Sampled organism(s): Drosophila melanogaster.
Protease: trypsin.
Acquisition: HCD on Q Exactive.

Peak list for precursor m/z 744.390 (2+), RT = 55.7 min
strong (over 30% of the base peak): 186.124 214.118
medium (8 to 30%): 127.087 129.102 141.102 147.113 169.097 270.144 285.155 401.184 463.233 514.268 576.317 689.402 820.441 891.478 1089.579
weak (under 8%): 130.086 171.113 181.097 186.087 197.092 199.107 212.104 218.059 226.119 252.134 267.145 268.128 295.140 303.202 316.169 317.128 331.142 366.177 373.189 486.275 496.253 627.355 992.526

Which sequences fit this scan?
NVANPTAMLLC[+57.0215]GVK
Assignment confidence: high, 99%

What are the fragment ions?
129.102 -> y_1-H2O+; 130.086 -> y_1-NH3+; 147.113 -> y_1+; 171.113 -> int. VA; 181.097 -> int. PT-H2O; 186.087 -> int. AN; 186.124 -> a_2+; 197.092 -> b_2-NH3+; 199.107 -> int. PT; 212.104 -> int. NP; 214.118 -> b_2+; 218.059 -> int. C[+57.0215]G; 252.134 -> int. PTA-H2O; 267.145 -> b_3-H2O+; 268.128 -> b_3-NH3+; 270.144 -> int. PTA; 285.155 -> b_3+; 303.202 -> y_3+; 316.169 -> int. AML; 317.128 -> int. C[+57.0215]GV; 331.142 -> int. LC[+57.0215]G; 401.184 -> int. PTAM; 463.233 -> y_4+; 496.253 -> b_5+; 514.268 -> int. PTAML; 576.317 -> y_5+; 627.355 -> int. PTAMLL; 689.402 -> y_6+; 820.441 -> y_7+; 891.478 -> y_8+; 992.526 -> y_9+; 1089.579 -> y_10+

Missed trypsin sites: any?
Missed cleavages: none.

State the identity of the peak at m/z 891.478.
The ion y_8+ gives the peak at m/z 891.478; it corresponds to the last 8 residues (AMLLCGVK), charge 1+.

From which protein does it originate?
Isocitric dehydrogenase subunit beta (Idh3b, Q9VD58), residues 307 to 320.

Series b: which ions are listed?
b2, b3 and b5.